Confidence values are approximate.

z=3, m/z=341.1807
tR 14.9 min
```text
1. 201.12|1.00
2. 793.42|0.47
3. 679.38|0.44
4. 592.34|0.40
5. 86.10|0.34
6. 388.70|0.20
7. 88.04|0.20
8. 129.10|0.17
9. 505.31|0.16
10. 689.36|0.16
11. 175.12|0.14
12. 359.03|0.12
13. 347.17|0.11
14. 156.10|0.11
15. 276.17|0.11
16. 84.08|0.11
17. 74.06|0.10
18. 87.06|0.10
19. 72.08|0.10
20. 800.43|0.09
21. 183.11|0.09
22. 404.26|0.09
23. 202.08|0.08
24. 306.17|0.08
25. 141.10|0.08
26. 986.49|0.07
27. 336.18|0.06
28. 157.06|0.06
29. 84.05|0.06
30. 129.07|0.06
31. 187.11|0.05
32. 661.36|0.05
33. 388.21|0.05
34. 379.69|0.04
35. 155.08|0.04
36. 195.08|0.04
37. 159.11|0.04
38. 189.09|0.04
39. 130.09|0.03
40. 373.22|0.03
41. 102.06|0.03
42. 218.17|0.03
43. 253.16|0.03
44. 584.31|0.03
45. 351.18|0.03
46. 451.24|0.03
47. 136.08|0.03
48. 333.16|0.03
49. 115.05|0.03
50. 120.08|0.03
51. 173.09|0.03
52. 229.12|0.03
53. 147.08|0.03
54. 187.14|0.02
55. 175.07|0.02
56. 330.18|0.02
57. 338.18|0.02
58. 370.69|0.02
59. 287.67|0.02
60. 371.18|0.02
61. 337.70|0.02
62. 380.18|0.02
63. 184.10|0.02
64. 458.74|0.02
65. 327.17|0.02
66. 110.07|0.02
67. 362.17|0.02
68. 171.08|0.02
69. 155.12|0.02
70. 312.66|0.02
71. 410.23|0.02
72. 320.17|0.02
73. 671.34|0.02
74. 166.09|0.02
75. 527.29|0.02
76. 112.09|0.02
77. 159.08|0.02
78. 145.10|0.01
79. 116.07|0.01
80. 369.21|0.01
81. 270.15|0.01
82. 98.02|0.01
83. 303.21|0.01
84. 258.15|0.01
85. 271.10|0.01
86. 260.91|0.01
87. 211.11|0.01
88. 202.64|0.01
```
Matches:
1. DINSSTKTR - confident, 99%
Mods: none | Precursor mass error: +0.3 ppm | Explained intensity: 64% | Backbone bonds with an ion: 7 of 8 | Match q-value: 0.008 | Species: Homo sapiens | Stretches of unproven order: D1-I2
Ions assigned: 74.06 (immonium T), 84.08 (immonium K-17), 86.10 (immonium L/I), 87.06 (immonium N), 88.04 (a1), 112.09 (immonium R-17), 147.08 (internal SS-28), 157.06 (internal SS-18), 171.08 (internal ST-18), 175.07 (internal SS), 175.12 (y1), 189.09 (internal ST), 201.12 (a2), 202.08 (internal NS), 202.64 (y3^2), 211.11 (b2-18), 229.12 (b2), 253.16 (y4^2), 258.15 (y2-18), 276.17 (y2), 287.67 (y5-18^2), 388.21 (y7-18^2), 388.70 (y7-17^2), 404.26 (y3), 505.31 (y4), 592.34 (y5), 661.36 (y6-18), 679.38 (y6), 793.42 (y7)

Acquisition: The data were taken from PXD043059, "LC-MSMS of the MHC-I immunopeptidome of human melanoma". Derived from Homo sapiens. Sample details: extract: MHC class I immunoprecipitated peptides. Proteolytic digestion was not part of the sample preparation. Mass spectrometer: orbitrap.